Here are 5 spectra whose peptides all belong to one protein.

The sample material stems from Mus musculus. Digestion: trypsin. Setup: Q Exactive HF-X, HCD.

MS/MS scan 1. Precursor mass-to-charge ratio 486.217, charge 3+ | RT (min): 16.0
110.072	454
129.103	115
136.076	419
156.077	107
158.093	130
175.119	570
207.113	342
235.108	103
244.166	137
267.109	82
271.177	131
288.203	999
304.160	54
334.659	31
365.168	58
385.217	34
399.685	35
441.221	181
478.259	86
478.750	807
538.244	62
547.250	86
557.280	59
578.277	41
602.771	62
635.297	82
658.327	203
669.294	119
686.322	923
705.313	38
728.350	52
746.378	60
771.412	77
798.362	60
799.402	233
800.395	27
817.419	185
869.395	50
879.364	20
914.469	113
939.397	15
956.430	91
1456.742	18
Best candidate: AYEHSAYGHHER
Confidence in the match: high
Could also be: none
Assignments:
imm. H	110.07
imm. Y	136.08
y1-NH3	158.09
y1	175.12
a2	207.11
b2	235.11
y2	304.16
y9^3	365.17
y6^2	399.69
y3	441.22
y9-H2O^2	538.24
y9^2	547.25
y4	578.28
y10-H2O^2	602.77
y5	635.30
y6	798.36
y7	869.40
b8	879.36
y8-NH3	939.40
y8	956.43

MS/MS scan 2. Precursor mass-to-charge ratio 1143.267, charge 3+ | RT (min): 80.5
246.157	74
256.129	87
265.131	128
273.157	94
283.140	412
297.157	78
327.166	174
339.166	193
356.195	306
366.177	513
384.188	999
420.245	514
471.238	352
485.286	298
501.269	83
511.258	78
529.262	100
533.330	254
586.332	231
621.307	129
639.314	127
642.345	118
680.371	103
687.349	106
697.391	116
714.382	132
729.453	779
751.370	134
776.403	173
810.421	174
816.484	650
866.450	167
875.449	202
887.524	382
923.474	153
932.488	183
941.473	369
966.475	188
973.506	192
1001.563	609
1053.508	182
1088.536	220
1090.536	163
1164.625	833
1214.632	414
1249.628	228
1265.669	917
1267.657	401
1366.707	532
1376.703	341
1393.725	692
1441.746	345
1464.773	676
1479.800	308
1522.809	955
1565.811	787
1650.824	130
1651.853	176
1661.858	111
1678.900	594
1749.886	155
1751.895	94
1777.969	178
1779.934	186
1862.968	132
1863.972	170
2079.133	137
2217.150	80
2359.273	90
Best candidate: GPQTPSAFANVAAHSTLVLTAQTYNASPVISSVK
Confidence in the match: high
Could also be: none
Assignments:
internal PSA	256.13
b3-H2O	265.13
b3	283.14
internal PQT	327.17
a4	356.20
b4-H2O	366.18
b4	384.19
y4	420.25
y5	533.33
b7-H2O	621.31
b7	639.31
y7	729.45
y8	816.48
b18-H2O^2	866.45
b18^2	875.45
y9	887.52
b19-NH3^2	923.47
b20-H2O^2	973.51
y10	1001.56
b11-NH3	1053.51
y11	1164.63
y12	1265.67
y13-NH3	1376.70
y13	1393.73
y14	1464.77
y30^2	1522.81
y15	1565.81
b17	1650.82
y16-NH3	1661.86
y16	1678.90
b18	1749.89
y17	1777.97
b19	1862.97
b19 13C	1863.97
y20	2079.13

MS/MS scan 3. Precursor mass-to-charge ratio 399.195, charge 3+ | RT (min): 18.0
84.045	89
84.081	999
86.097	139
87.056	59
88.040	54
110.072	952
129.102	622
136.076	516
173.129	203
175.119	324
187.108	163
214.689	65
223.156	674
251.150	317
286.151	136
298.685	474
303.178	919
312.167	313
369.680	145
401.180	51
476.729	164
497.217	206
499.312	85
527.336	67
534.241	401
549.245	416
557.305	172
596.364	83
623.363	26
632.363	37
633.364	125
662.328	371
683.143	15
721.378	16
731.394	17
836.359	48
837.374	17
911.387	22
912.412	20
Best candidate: KDVDDYERR
Confidence in the match: high
Could also be: none
Assignments:
imm. E-H2O	84.05
imm. K-NH3	84.08
imm. D	88.04
imm. Y	136.08
y1	175.12
y4^2	312.17
y5^2	369.68
y7^2	476.73
y8^2	534.24
y6-NH3	836.36

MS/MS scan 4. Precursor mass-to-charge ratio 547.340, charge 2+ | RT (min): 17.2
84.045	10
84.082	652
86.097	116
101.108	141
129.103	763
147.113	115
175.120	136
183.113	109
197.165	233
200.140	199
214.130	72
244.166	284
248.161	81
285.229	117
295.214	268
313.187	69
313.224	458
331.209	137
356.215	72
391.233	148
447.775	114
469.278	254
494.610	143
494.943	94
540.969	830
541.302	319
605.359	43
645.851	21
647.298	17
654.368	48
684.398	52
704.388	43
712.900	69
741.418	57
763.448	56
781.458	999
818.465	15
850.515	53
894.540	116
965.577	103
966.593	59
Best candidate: KAIPSKPQPK
Confidence in the match: high
Could also be: none
Assignments:
imm. Q-NH3	84.05
imm. K-NH3	84.08
imm. L/I	86.10
a1	101.11
y1-H2O	129.10
y1	147.11
b2-NH3	183.11
b2	200.14
y2	244.17
a3	285.23
b3-H2O	295.21
internal PSK	313.19
b3	313.22
y7^2	391.23
y8^2	447.78
y4	469.28
y6	684.40
y7-H2O	763.45
y7	781.46
b8	850.52
y8	894.54
y9	965.58

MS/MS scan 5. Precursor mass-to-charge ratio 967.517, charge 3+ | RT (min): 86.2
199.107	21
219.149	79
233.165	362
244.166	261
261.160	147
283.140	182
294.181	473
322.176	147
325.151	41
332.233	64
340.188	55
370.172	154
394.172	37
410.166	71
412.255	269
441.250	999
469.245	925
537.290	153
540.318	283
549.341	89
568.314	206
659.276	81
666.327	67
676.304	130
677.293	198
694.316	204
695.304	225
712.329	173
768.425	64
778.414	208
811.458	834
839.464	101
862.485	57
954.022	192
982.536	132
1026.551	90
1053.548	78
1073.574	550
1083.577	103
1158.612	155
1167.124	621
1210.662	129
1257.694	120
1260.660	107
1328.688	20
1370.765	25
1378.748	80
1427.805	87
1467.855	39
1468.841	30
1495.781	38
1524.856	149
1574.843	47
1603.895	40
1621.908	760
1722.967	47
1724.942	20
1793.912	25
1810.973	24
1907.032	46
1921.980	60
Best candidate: [-17.0265]-QPLFVPANSGPSTPPGLALPHAEVQPAPK
Confidence in the match: high
Could also be: none
Assignments:
internal TP	199.11
internal LF-CO	233.17
y2	244.17
internal LF	261.16
internal PAN	283.14
a3	294.18
b3	322.18
internal PANS	370.17
y4	412.26
a4	441.25
b4	469.25
y10^2	537.29
y5	540.32
internal PPGLAL	549.34
b5	568.31
y7	768.43
y16^2	811.46
y8	839.46
y19^2	954.02
y20^2	982.54
y10	1073.57
y24-NH3^2	1158.61
y24^2	1167.12
y12	1257.69
y14	1427.81
y15	1524.86
y16-H2O	1603.90
y16	1621.91
y17	1722.97
y19	1907.03

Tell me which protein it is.
Msx2-interacting protein (Spen, Q62504).